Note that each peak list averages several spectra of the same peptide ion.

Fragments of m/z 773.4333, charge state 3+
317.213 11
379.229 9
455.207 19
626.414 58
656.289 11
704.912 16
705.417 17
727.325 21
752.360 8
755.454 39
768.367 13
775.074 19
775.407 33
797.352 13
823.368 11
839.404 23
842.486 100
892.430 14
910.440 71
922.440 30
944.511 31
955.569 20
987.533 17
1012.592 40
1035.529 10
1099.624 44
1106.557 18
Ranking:
#1 LAPELDEAAPVLSGLSEPIVVAK (99%)
Theoretical neutral mass: 2317.2781 Da
Cleavages seen: 11 of 22
Residues the ladder does not order: L1-E7, P10-V11, P18-V20, V21-K23
Annotation: y8 (842.486); b9 (910.440); y6 (626.414); y11 (1099.624); y10 (1012.592); y7 (755.454); b8 (839.404); y9 (955.569); int PELD (455.207); b11 (1106.557); y14++ iso1 (705.417); y14++ (704.912); b9-H2O (892.430); b7 (768.367); y3 (317.213)

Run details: The sample derives from Zea mays. Spectra were acquired by CID fragmentation.